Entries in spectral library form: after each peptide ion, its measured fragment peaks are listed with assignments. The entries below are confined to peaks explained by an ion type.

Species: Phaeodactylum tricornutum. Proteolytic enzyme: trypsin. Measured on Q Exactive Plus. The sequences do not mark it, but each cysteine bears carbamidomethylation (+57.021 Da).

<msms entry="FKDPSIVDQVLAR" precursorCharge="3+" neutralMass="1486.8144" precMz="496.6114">
<mz>120.081 158.092 175.118 229.130 246.155 276.170 282.108 300.117 342.213 343.160 359.239 391.196 458.307 557.271 569.336 575.281 586.365 670.351 684.370 688.363 701.392 787.440 800.459</mz>
<intensity>871 151 1000 124 278 127 180 101 89 180 655 213 520 172 196 185 589 110 125 409 876 224 248</intensity>
<label>"immonium F" "y1-NH3" "y1" "y2-NH3" "y2" "b2" "DPS-H2O internal" "DPS internal" "y3-NH3" "VDQ internal" "y3" "b3" "y4" "b5-H2O" "y5-NH3" "b5" "y5" "b6-H2O" "y6-NH3" "b6" "y6" "b7" "y7"</label>
</msms>
ID confidence: confident, 99%